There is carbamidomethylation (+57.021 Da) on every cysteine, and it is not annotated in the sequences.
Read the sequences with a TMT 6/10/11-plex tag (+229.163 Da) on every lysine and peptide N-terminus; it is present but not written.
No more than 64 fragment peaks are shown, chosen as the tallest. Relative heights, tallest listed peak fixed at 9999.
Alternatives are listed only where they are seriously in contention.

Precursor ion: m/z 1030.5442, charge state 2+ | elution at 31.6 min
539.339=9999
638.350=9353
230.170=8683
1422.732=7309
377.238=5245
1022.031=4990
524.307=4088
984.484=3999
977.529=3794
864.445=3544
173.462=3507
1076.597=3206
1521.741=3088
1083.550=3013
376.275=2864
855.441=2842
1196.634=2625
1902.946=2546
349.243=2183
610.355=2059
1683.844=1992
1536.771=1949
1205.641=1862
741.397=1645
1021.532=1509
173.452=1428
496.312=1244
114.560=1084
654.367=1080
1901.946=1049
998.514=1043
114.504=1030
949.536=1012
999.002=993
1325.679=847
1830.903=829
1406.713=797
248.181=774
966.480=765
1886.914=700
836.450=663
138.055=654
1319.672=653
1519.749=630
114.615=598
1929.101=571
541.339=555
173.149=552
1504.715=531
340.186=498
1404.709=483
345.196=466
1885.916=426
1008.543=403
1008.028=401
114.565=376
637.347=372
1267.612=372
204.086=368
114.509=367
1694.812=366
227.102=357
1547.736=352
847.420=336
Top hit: FFNPELVENSDYK [99%]
PTMs: only the fixed ones | Calculated monoisotopic mass: 2059.0668 Da | Share of listed intensity explained: 82% | Source protein: Dynein axonemal heavy chain 7 (DNAH7, Q8WXX0) | Residues: 3662-3674 | Taxon: Homo sapiens | Stretches of unproven order: none
Identified fragments: 376.275: y_1, 539.339: y_2, 654.367: y_3, 741.397: y_4, 855.441: y_5, 984.484: y_6, 1083.550: y_7, 1196.634: y_8, 1325.679: y_9, 1422.732: y_10, 1536.771: y_11, 1683.844: y_12, 377.238: b_1, 524.307: b_2, 638.350: b_3, 864.445: b_5, 977.529: b_6, 1076.597: b_7, 1205.641: b_8, 1319.672: b_9, 1406.713: b_10, 1521.741: b_11, 966.480: y_6-H2O, 1404.709: y_10-H2O, 1519.749: y_11-NH3, 847.420: b_5-NH3, 1504.715: b_11-NH3, 349.243: a_1, 496.312: a_2, 610.355: a_3, 836.450: a_5, 949.536: a_6, 1021.532: prec-H2O^2, 1022.031: prec-NH3^2, 227.102: internal-PE, 340.186: internal-PEL, 230.170: tag ion

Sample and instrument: Organism of origin: Homo sapiens. Sample conditions: material: sperm from semen; clinical group: normal. The proteins had been digested by trypsin. The peptide ions were fragmented by HCD; the mass spectrometer was Orbitrap Fusion.